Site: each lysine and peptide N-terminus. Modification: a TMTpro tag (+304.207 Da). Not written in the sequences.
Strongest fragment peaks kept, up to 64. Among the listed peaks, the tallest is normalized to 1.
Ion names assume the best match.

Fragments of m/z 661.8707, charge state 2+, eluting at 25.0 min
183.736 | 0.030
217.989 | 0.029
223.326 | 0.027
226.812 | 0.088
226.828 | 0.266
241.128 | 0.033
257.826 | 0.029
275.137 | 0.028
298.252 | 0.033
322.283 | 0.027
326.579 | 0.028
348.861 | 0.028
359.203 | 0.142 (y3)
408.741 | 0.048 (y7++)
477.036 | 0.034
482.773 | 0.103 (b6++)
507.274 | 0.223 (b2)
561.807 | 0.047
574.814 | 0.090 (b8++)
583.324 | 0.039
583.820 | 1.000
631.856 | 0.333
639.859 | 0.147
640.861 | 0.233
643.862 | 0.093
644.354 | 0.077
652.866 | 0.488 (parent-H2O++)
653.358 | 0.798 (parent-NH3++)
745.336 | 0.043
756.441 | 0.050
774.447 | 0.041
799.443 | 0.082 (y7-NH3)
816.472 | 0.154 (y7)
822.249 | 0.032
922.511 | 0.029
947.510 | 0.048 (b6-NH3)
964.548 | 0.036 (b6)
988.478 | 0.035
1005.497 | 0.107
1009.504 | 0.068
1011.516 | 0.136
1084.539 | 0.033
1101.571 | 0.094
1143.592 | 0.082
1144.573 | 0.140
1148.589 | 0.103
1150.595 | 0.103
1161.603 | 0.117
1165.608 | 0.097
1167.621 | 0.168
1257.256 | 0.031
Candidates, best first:
1. SDTVTRPSR | leaning, 75%
Observed mass: 1321.727 Da

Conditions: Digestion protease: trypsin. Spectrometer: Orbitrap Fusion Lumos.